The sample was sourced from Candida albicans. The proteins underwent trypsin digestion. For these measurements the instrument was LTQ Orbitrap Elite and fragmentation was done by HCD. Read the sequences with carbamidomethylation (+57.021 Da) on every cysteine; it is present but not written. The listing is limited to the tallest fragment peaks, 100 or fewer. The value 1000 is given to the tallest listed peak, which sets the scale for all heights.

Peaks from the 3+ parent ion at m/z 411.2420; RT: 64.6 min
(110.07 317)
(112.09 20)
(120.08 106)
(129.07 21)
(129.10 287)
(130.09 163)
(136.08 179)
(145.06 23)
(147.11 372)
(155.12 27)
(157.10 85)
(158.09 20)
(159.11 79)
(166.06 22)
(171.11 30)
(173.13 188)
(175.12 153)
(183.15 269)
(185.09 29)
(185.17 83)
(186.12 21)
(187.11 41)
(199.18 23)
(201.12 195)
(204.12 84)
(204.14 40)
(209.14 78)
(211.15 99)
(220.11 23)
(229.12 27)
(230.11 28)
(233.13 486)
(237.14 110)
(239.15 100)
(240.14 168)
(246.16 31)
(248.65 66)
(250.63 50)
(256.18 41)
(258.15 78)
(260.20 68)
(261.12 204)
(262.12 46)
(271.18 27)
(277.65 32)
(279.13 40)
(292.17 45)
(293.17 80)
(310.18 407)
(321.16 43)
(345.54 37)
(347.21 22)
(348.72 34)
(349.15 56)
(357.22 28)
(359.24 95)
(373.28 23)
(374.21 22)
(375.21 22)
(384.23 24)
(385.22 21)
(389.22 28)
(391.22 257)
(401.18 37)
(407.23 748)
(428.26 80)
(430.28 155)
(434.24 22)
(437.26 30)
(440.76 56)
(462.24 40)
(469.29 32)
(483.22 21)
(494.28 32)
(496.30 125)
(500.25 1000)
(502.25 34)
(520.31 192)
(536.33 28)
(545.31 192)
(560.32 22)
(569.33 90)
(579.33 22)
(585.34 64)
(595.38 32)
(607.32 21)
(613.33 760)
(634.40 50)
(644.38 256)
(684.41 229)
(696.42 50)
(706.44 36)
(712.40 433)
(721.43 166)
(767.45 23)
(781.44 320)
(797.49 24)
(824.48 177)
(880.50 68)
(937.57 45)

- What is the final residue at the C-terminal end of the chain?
  Lysine [K].

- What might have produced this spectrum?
  VREDLVIPYK
Probability correct: 0.99
Other possibilities: -

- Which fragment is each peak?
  [(112.09, "immonium R-NH3"), (120.08, "b2-NH3++"), (129.10, "y1-H2O"), (130.09, "y1-NH3"), (136.08, "immonium Y"), (147.11, "y1"), (204.12, "y3++"), (239.15, "b2-NH3"), (250.63, "b4++"), (256.18, "b2"), (292.17, "y2-H2O"), (310.18, "y2"), (357.22, "a3"), (374.21, "int IPY"), (385.22, "b3"), (389.22, "y3-H2O"), (401.18, "int RED"), (407.23, "y3"), (483.22, "b4-NH3"), (500.25, "b4"), (520.31, "y4"), (585.34, "a5"), (613.33, "b5"), (684.41, "a6"), (712.40, "b6")]